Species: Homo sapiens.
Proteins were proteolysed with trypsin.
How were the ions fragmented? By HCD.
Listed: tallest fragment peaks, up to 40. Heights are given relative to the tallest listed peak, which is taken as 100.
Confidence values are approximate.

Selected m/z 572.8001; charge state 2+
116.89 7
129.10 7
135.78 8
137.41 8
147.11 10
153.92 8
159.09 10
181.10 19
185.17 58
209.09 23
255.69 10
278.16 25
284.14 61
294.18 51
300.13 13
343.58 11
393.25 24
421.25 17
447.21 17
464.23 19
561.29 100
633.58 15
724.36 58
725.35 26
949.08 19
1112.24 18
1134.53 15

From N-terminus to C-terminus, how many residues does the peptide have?
Residue count: 9.

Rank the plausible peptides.
(pyro)-QPIVYPWMK
Assignment confidence: secure
Also possible: nothing close

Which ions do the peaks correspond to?
mz,ion
561.29,y4
284.14,int(PW)
724.36,y5
294.18,a3
278.16,y2
393.25,a4
209.09,b2
181.10,a2
464.23,y3
447.21,y3-NH3
421.25,b4
159.09,imm W
147.11,y1
129.10,y1-H2O

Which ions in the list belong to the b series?
b2 and b4.